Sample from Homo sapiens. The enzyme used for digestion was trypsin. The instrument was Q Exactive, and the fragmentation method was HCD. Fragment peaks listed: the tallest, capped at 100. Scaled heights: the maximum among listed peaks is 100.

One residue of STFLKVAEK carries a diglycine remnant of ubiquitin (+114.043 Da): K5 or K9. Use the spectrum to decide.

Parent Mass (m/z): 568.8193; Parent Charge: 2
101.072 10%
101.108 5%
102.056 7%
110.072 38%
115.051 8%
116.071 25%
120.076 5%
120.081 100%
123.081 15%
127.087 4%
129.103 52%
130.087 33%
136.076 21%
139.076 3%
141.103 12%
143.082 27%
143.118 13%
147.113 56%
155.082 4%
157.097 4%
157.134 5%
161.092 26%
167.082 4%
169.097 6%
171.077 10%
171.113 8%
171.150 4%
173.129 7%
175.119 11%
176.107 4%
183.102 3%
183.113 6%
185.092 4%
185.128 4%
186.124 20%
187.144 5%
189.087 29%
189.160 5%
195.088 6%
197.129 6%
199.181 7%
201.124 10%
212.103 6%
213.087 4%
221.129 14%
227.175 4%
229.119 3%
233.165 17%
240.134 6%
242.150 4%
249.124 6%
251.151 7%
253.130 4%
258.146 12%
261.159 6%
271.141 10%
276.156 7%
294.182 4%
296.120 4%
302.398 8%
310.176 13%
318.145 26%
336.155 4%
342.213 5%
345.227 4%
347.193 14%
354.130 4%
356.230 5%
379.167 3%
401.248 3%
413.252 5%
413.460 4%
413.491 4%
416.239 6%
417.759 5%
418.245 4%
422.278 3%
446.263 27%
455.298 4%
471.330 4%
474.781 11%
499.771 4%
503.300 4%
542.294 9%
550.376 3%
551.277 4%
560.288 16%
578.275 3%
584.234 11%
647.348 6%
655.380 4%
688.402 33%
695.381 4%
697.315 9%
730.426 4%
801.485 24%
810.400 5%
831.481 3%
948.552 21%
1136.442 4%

A fit to y1 at 147.113, y3 at 347.193 and y4 at 446.263 is obtained with K5 and not with K9. The modification is placed on K5, which gives STFLK[GG]VAEK.

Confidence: secure, 99%
Interpreted peaks:
120.081  F immonium
147.113  y1
129.103  y1-H2O
688.402  y5
130.087  y1-NH3
189.087  b2
446.263  y4
161.092  a2
318.145  b3-H2O
801.485  y6
948.552  y7
233.165  int FL-CO
347.193  y3
221.129  int TF-CO
143.118  int VA-CO
258.146  y2-H2O
474.781  y7 2+
171.077  b2-H2O
542.294  int K[GG]VAE
171.113  int VA
276.156  y2
102.056  E immonium
249.124  int TF
261.159  int FL
413.252  int K[GG]VA
356.230  int LK[GG]
342.213  int K[GG]V
101.108  K immonium
336.155  b3
455.298  int LK[GG]V
503.300  int FLK[GG]
401.248  y6 2+